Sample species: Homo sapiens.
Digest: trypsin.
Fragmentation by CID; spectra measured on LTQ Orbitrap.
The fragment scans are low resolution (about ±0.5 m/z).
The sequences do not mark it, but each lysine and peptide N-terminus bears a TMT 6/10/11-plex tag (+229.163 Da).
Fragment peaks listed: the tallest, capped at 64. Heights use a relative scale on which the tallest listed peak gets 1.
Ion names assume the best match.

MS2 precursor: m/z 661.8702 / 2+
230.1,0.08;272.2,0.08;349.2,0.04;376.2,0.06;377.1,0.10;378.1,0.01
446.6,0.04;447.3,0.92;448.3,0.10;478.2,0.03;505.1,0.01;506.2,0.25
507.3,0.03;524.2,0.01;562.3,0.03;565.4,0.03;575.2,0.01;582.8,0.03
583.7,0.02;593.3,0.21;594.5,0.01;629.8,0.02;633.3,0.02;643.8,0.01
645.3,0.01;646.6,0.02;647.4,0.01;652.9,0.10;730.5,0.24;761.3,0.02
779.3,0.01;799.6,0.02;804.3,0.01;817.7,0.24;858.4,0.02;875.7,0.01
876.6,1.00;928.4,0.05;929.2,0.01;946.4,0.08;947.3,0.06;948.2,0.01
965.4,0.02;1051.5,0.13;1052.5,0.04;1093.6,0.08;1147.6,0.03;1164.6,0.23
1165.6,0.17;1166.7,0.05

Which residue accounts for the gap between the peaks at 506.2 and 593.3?
It works out to 87.1, which fits serine (S) (residue mass 87.0).

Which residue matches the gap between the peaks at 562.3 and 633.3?
The peaks are 71.0 apart, matching alanine (A) with residue mass 71.0.

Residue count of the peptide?
Its length is 8 residues.

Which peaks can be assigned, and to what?
y1 +K 376.2, y2 +A 447.3, y3 +D 562.3, y4 +A 633.3, y5 +P 730.5, y6 +S 817.7, y7 +E 946.4, b1 +F 377.1, b2 +E 506.2, b3 +S 593.3, b5 +PA 761.3, b6 +D 876.6, y7-H2O 928.4, a1 349.2, a2 478.2, a3 565.4, precursor-H2O++ 652.9, b1 13C 378.1, y2 13C 448.3, b2 13C 507.3, b3 13C 594.5, y7-H2O 13C 929.2

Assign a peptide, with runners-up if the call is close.
FESPADAK, firm

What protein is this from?
RNA-binding motif protein, X chromosome (RBMX, P38159), residues 56 to 63 (other genes whose proteins hold it: 3).